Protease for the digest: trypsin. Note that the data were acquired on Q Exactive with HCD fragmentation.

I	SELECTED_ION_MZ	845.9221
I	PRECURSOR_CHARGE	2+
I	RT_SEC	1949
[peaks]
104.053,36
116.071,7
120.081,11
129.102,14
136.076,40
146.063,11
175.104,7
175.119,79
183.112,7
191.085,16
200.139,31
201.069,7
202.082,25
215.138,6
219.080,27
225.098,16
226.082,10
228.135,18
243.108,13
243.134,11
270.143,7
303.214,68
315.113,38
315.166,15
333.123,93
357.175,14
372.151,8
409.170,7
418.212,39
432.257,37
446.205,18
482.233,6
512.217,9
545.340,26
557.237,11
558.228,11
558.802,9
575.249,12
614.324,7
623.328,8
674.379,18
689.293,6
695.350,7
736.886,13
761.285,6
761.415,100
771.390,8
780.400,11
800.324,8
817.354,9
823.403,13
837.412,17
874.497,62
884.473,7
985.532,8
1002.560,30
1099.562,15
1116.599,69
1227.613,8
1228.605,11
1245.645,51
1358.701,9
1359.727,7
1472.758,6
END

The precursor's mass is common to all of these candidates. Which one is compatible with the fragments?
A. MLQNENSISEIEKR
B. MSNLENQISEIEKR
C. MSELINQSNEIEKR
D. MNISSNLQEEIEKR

Selected: B, MSNLENQISEIEKR. Matching b and y ions: 9 for A, 21 for B, 9 for C and 9 for D.

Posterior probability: 99%
Marked peaks:
761.415	y6+
333.123	b3+
175.119	y1+
1116.599	y9+
303.214	y2+
874.497	y7+
1245.645	y10+
418.212	a4+
315.113	b3-H2O+
432.257	y3+
104.053	imm M
200.139	internal-NL-CO
1002.560	y8+
219.080	b2+
545.340	y4+
202.082	internal-SN
228.135	internal-NL
446.205	b4+
674.379	y5+
837.412	p-NH3++
191.085	a2+
315.166	internal-SNL
1099.562	y9-NH3+
357.175	internal-NLE
736.886	y12++
243.108	internal-NQ
575.249	b5+
1228.605	y10-NH3+
780.400	y13++
243.134	internal-LE
558.228	b5-NH3+
557.237	b5-H2O+
817.354	b7+
558.802	y9++
623.328	y10++
985.532	y8-NH3+
800.324	b7-NH3+
771.390	y13-H2O++
372.151	internal-ENQ
201.069	b2-H2O+
614.324	y10-H2O++
215.138	internal-LE-CO
1472.758	y12+
689.293	b6+